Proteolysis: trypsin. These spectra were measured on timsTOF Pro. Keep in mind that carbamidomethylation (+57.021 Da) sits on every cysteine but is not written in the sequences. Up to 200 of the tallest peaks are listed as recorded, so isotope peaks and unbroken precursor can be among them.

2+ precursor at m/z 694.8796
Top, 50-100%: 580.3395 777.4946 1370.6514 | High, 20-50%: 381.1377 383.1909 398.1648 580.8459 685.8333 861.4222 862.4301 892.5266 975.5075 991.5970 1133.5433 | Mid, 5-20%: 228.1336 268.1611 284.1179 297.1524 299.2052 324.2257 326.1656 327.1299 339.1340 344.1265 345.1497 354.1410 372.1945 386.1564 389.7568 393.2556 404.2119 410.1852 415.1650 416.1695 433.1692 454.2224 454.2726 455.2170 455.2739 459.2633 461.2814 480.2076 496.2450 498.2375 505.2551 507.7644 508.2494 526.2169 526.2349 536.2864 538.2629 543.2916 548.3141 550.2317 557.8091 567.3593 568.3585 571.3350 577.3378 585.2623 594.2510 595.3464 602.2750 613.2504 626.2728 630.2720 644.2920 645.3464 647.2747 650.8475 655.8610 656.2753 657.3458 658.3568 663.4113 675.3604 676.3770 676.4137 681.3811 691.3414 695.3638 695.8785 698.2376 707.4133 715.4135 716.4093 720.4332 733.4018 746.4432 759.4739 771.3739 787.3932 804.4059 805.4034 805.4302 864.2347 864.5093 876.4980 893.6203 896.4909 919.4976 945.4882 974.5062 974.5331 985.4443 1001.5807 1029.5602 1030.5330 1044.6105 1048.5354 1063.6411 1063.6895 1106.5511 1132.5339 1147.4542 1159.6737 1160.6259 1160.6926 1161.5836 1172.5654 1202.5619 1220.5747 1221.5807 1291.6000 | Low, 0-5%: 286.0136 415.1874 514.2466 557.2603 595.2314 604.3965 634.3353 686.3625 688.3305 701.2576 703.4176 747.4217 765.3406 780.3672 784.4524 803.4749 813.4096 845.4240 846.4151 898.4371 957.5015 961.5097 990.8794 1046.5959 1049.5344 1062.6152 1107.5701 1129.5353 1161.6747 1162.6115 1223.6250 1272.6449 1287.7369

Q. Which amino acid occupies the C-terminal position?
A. That is lysine (K).

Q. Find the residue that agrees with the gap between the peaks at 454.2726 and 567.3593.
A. The gap equals 113.0867 and corresponds to leucine or isoleucine (L/I), which has a residue mass of 113.0841.

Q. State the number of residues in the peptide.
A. 13 residues in total.

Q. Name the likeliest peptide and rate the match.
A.
1) DNPAVDPIIHGLK (firm)

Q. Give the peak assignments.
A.
299.2052  y3-H2O+
324.2257  int(PII)
327.1299  b3+
381.1377  b4-NH3+
383.1909  int(PAVD)
398.1648  b4+
454.2726  y4+
461.2814  int(PIIH)
480.2076  b5-NH3+
567.3593  y5+
571.3350  y11-H2O++
580.3395  y11++
580.8459  y11++ isotope
594.2510  b6-H2O+
595.2314  b6-NH3+
663.4113  y6-NH3+
686.3625  p-NH3++
777.4946  y7+
892.5266  y8+
991.5970  y9+
1044.6105  y10-H2O+
1062.6152  y10+
1159.6737  y11+

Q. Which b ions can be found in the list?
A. b3 and b4.

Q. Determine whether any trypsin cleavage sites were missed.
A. No site was missed.